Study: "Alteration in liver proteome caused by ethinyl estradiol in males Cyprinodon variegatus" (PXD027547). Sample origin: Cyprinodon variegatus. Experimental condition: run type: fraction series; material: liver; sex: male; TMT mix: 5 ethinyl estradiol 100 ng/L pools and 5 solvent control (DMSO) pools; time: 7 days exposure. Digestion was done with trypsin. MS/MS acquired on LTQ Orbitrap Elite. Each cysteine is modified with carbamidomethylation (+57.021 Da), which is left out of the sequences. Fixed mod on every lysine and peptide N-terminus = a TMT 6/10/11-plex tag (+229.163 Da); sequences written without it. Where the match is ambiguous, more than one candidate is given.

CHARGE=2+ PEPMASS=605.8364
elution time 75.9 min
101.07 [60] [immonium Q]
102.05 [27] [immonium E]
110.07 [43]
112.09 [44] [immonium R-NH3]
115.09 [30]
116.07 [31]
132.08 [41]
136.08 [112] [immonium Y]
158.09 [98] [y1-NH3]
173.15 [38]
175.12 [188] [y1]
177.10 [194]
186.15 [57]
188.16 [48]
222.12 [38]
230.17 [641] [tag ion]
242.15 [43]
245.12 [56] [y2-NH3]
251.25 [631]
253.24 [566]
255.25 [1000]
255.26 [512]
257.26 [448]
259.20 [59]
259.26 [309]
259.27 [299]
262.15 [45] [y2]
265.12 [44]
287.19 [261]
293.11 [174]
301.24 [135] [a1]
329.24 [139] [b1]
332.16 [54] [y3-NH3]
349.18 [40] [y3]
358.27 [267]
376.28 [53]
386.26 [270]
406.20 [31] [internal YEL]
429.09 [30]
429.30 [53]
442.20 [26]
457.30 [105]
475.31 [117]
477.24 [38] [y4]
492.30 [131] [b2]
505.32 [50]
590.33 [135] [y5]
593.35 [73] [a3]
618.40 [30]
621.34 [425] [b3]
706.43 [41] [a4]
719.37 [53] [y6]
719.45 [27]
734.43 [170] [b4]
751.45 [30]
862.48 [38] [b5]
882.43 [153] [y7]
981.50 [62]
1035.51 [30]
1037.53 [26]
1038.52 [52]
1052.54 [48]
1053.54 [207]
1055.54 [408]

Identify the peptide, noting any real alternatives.
VYELQSSR - secure, 99%

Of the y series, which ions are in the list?
y1, y2, y3, y4, y5, y6 and y7.

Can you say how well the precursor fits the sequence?
Taking 605.8351 as the calculated m/z, the error equals +2.2 ppm.

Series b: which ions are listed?
b1, b2, b3, b4 and b5.